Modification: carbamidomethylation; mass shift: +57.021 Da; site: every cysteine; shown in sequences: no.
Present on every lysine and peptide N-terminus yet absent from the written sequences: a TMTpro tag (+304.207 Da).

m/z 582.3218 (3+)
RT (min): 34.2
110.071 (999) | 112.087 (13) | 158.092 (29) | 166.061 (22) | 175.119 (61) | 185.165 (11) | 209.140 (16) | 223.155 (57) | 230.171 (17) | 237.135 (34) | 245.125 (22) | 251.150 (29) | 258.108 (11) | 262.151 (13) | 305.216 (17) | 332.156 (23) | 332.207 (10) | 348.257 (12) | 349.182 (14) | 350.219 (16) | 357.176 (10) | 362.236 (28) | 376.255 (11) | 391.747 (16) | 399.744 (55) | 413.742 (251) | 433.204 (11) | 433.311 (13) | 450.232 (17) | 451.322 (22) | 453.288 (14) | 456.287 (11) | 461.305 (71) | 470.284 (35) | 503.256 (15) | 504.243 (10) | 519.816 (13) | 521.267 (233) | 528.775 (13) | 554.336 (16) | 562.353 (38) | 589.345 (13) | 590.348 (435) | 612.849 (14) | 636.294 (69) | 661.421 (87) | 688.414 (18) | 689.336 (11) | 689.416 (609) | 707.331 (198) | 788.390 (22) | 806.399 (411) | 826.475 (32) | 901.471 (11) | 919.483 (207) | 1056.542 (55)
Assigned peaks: 175.119 is y1 +R, 262.151 is y2 +S, 349.182 is y3 +S, 450.232 is y4 +T, 521.267 is y5 +A, 636.294 is y6 +D, 707.331 is y7 +A, 806.399 is y8 +V, 919.483 is y9 +I, 1056.542 is y10 +H, 528.775 is y10^2+, 362.236 is b1 +G, 461.305 is b2 +V, 590.348 is b3 +E, 689.416 is b4 +V, 826.475 is b5 +H, 413.742 is b5^2+, 470.284 is b6^2+ +I, 519.816 is b7^2+ +V, 612.849 is b9^2+ +AD, 158.092 is y1-NH3, 245.125 is y2-NH3, 332.156 is y3-NH3, 433.204 is y4-NH3, 503.256 is y5-H2O, 504.243 is y5-NH3, 788.390 is y8-H2O, 901.471 is y9-H2O, 433.311 is a2, 562.353 is a3, 661.421 is a4, 209.140 is internal VH-CO, 223.155 is internal HI-CO, 237.135 is internal VH, 251.150 is internal HI, 258.108 is internal ADA, 350.219 is internal VHI, 357.176 is internal VADA, 110.071 is imm. H, 112.087 is imm. R-NH3, 305.216 is cleaved tag
Peptide: GVEVHIVADATSSR
How sure: 99%
Other possibilities: nothing close
Modified residues: only the fixed ones
Chemical formula: C68[13C]7H126N20[15N]2O25
Calculated mass: 1743.9440 Da
Share of listed intensity explained: 94%
Backbone bonds with an ion: 13 of 13
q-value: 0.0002
Source protein: Isochorismatase domain-containing protein 1 (ISOC1, Q96CN7)
Location: 227-240
Observed mass: 1743.944 Da
Order not fixed by the main ion series: none

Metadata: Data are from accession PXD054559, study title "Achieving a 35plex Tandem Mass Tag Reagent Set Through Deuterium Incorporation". The sample was obtained from Homo sapiens. Conditions of this sample: material: cells. The proteins underwent trypsin digestion. Precursor fragmentation: HCD.